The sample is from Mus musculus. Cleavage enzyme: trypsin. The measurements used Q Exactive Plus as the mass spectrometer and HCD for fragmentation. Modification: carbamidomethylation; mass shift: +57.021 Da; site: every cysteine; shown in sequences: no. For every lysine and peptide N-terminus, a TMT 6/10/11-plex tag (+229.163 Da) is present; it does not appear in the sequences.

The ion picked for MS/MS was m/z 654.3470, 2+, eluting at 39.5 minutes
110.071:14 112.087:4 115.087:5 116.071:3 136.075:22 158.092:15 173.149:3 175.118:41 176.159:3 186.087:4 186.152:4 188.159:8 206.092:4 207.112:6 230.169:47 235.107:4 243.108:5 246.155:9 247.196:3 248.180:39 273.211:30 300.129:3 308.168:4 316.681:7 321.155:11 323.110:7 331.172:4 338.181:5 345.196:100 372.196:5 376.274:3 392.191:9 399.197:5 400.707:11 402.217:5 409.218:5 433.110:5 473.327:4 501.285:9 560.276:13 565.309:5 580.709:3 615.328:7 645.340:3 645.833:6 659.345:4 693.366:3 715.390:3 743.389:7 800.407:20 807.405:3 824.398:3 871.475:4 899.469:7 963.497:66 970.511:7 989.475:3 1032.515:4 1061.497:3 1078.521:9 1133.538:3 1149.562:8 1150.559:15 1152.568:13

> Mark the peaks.
112.09 -> imm R-NH3, 136.08 -> imm Y, 158.09 -> y1-NH3, 175.12 -> y1, 186.09 -> internal QG, 207.11 -> internal AY-CO, 230.17 -> intact tag, 235.11 -> internal AY, 243.11 -> internal NQ, 300.13 -> internal NQG, 321.16 -> y2-NH3, 338.18 -> y2, 345.20 -> b1, 392.19 -> y3-NH3, 399.20 -> internal GVNQ, 402.22 -> b2, 409.22 -> y3, 501.29 -> b3, 565.31 -> y5, 615.33 -> b4, 645.34 -> precursor-H2O 2+, 645.83 -> precursor-NH3 2+, 693.37 -> y6, 715.39 -> a5, 743.39 -> b5, 800.41 -> b6, 807.41 -> y7, 871.48 -> a7, 899.47 -> b7, 963.50 -> y9, 970.51 -> b8

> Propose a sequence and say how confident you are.
N[Deamidated]GVNQGVAYR
ID confidence: very strong

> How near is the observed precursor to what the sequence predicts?
The error is -2.9 ppm relative to the theoretical m/z of 654.3489.

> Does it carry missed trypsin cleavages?
Zero missed sites.